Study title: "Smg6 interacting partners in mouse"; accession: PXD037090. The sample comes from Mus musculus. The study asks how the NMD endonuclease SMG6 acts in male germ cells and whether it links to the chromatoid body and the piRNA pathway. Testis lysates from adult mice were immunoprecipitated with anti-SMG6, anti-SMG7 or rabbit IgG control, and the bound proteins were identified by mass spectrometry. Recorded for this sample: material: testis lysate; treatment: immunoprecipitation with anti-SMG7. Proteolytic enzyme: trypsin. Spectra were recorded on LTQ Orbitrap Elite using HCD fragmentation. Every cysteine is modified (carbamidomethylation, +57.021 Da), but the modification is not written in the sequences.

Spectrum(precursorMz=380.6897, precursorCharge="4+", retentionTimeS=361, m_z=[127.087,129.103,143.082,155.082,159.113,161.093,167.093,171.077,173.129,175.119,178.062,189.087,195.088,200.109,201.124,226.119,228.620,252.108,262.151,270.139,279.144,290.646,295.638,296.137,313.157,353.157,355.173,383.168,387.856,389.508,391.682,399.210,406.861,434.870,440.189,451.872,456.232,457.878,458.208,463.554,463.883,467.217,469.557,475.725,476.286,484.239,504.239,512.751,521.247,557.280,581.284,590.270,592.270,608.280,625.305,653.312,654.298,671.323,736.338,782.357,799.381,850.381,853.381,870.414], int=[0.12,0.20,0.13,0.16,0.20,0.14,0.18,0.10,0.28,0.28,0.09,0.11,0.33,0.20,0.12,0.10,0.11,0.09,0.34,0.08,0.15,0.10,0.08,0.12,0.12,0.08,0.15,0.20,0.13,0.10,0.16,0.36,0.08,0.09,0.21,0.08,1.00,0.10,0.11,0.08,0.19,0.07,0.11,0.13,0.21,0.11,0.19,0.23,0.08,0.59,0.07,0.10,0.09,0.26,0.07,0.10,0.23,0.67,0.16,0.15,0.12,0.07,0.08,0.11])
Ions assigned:
ion	m/z
y1 +R	175.119
y2 +S	262.151
y3 +H	399.210
y3^2	200.109
y4 +G	456.232
y4^2	228.620
y5 +T	557.280
y5^2	279.144
y6 +N	671.323
y7 +Q	799.381
y8 +A	870.414
y9^2 +P	484.239
y10^2 +G	512.751
y11^2 +H	581.284
y11^3	387.856
y12^3 +G	406.861
y14^3 +ST	469.557
b2 +LS	201.124
y5-18^2	270.139
y6-18	653.312
y6-17	654.298
y7-17	782.357
y7-17^2	391.682
y9-17^2	475.725
y10-17^2	504.239
a2	173.129
internal-GP-28	127.087
internal-GP	155.082
internal-ST-28	161.093
internal-GH-28	167.093
internal-ST-18	171.077
internal-ST	189.087
internal-GH	195.088
internal-GPA	226.119
internal-GHG	252.108
internal-TGH	296.137
internal-TGHG	353.157
internal-STGH	383.168
Assignment: LSTGHGPAQNTGHSR [firm, 99%]
Molecular formula: C61H98N24O22; Intensity explained: 71%; Organism: Mus musculus; Precursor neutral mass: 1518.730 Da